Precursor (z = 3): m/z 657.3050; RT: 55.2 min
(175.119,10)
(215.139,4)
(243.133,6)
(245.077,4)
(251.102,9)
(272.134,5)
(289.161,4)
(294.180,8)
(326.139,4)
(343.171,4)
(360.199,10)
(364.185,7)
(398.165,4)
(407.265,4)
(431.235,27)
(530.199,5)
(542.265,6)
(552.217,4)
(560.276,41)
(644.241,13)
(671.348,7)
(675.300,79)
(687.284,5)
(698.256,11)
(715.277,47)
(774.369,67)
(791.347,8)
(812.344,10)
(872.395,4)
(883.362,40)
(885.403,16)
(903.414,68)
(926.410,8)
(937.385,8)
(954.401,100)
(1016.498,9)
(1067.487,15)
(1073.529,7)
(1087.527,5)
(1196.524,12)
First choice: YDNHNAPAAIEVDEAANR
Reliability: 0.99
Formula: C82H124N26O31
Calculated monoisotopic mass: 1968.8926 Da
Explained intensity: 90%
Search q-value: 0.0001
Measured neutral mass: 1968.893 Da
What each peak is: y1 at 175.119 | int. IE-CO at 215.139 | int. IE at 243.133 | int. DE at 245.077 | a2 at 251.102 | y2-NH3 at 272.134 | y2 at 289.161 | y3-NH3 at 343.171 | y3 at 360.199 | y4 at 431.235 | b4 at 530.199 | y5-H2O at 542.265 | y5 at 560.276 | b5 at 644.241 | y6 at 675.300 | a6 at 687.284 | b6-NH3 at 698.256 | b6 at 715.277 | y7 at 774.369 | b8 at 883.362 | y8-H2O at 885.403 | y8 at 903.414 | a9 at 926.410 | b9-NH3 at 937.385 | b9 at 954.401 | y9 at 1016.498 | b10 at 1067.487 | y10 at 1087.527 | b11 at 1196.524

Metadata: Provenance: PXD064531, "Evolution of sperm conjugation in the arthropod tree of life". Proteins were subjected to digestion with trypsin. Note that the instrument was Orbitrap Fusion Lumos.